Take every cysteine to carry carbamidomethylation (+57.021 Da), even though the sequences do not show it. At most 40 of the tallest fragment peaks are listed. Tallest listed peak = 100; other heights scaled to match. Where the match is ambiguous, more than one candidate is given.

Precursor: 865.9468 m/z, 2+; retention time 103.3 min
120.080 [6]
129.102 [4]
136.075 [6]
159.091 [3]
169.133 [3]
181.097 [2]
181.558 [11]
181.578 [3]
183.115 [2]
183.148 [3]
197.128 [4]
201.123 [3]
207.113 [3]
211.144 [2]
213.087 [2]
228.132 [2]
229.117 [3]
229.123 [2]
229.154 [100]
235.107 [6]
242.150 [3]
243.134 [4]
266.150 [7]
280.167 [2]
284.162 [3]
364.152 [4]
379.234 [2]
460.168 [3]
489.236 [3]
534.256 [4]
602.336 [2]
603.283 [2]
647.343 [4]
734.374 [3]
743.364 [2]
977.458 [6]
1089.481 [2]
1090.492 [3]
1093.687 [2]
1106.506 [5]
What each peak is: 229.154 y2, 235.107 b2, 364.152 b3, 534.256 b5, 647.343 b6, 734.374 b7, 977.458 b9, 1106.506 b10, 211.144 y2-H2O, 1089.481 b10-NH3, 207.113 a2, 169.133 internal PV-CO, 183.115 internal LS-H2O, 197.128 internal PV, 201.123 internal LS, 243.134 internal EL, 266.150 internal PVS-H2O, 284.162 internal PVS, 460.168 internal SNEE, 136.075 immonium Y
Candidate peptides: {"AYELGLSNEEPVSIPL": "99%"}
Mods: none; Chemical formula: C78H123N17O27; Error: +0.9 ppm; Matched intensity: 73%; Bond coverage: 8 of 15; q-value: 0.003; Source protein: Pyruvate dehydrogenase phosphatase regulatory subunit, mitochondrial (PDPR, Q8NCN5); Organism: Homo sapiens; Residues whose order the peaks leave open: A1-Y2, L4-G5, N8-E9, P11-I14, P15-L16

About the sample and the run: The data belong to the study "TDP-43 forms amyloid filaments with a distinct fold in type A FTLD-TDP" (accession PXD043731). Sample: Homo sapiens. The protease here was chymotrypsin. Instrument used: Orbitrap Eclipse. Fragmentation used: HCD.